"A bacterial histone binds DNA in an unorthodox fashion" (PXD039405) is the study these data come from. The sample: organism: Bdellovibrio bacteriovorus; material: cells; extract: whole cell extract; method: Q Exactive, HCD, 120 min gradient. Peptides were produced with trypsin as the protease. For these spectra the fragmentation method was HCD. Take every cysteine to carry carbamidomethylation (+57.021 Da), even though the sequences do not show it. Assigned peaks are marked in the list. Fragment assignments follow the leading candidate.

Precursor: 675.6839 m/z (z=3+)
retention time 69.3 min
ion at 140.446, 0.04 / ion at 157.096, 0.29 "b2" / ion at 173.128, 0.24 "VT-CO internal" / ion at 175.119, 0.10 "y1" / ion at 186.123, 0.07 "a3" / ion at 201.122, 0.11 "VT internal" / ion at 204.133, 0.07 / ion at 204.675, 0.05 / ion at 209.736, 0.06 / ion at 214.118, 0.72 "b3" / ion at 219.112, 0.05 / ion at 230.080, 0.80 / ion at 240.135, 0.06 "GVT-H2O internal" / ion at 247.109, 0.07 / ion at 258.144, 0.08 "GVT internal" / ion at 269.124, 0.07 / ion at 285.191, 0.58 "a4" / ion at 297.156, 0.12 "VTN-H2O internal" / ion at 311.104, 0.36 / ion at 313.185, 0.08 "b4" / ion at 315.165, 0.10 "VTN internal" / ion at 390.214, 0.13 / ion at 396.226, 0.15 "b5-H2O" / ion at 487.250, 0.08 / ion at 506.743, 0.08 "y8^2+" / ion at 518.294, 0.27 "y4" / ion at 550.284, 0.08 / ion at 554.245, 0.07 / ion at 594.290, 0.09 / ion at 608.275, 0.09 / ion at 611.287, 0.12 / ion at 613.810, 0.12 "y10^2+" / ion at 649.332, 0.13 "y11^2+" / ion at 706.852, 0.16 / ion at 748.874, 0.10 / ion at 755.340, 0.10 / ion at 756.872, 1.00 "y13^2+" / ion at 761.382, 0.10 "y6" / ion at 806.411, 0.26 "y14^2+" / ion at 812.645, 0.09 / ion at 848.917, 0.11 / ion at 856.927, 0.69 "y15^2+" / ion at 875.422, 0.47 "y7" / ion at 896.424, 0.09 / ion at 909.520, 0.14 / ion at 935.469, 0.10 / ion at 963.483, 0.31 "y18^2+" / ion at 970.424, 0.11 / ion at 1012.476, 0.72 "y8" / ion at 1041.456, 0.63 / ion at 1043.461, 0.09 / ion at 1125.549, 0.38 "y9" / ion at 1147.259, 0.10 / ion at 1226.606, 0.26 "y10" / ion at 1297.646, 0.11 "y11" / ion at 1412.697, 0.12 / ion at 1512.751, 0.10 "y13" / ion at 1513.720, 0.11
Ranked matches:
#1 VGGVTVTNATLHNQDEITR, secure, 99%
Modified residues: none
Mass error: +0.6 ppm
Share of listed intensity explained: 64%
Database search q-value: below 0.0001
From protein: DNA ligase (ligA, Q6MRL9)